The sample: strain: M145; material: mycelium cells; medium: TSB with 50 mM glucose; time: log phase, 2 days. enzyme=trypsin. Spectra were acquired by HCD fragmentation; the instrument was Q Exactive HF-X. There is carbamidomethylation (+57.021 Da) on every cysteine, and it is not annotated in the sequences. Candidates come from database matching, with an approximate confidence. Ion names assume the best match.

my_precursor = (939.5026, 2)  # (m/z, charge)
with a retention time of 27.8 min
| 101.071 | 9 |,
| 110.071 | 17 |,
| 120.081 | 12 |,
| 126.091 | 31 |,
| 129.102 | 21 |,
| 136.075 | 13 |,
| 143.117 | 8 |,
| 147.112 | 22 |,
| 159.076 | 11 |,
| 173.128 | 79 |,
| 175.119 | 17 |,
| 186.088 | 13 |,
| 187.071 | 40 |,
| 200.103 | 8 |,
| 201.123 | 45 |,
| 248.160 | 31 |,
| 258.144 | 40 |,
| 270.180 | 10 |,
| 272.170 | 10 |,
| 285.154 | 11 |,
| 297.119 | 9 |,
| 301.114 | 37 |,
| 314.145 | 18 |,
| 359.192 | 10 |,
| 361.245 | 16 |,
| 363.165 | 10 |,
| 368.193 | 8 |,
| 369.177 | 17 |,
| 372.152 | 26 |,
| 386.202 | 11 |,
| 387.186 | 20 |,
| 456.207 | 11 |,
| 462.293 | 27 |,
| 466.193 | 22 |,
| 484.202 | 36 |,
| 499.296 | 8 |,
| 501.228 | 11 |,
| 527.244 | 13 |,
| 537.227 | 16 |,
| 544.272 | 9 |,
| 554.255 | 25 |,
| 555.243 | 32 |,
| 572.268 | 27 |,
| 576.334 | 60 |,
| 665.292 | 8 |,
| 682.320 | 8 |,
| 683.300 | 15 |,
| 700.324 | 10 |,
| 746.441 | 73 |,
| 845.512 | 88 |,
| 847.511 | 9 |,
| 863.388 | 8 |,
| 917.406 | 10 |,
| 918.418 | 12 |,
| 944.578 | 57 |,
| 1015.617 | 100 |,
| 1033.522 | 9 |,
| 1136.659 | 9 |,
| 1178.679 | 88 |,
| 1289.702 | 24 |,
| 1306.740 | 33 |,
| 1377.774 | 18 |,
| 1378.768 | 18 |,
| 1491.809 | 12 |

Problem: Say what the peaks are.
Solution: 101.07 immonium Q | 126.09 immonium K(ac)-NH3 | 129.10 y1-H2O | 136.08 immonium Y | 143.12 immonium K(ac) | 147.11 y1 | 159.08 internal-GE-CO | 173.13 a2 | 186.09 internal-NA | 187.07 internal-GE | 200.10 internal-AQ | 201.12 b2 | 248.16 y2 | 258.14 b3 | 270.18 internal-VK(ac) | 285.15 internal-K(ac)N | 301.11 internal-GEN | 314.15 internal-NAQ | 359.19 a4 | 361.25 y3 | 363.17 internal-AQY | 368.19 internal-K(ac)NT-H2O | 369.18 b4-H2O | 372.15 internal-GENA | 386.20 internal-K(ac)NT | 387.19 b4 | 462.29 y4 | 484.20 b5-NH3 | 501.23 b5 | 544.27 a6 | 554.26 b6-H2O | 555.24 b6-NH3 | 572.27 b6 | 576.33 y5 | 682.32 b7-H2O | 683.30 b7-NH3 | 700.32 b7 | 746.44 y6 | 845.51 y7 | 863.39 b8 | 917.41 b9-NH3 | 944.58 y8 | 1015.62 y9 | 1178.68 y10 | 1289.70 y11-NH3 | 1306.74 y11 | 1377.77 y12 | 1378.77 y12 isotope | 1491.81 y13

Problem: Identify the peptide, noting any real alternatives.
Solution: SLGENAQYAVVK(ac)NTLTK (99%)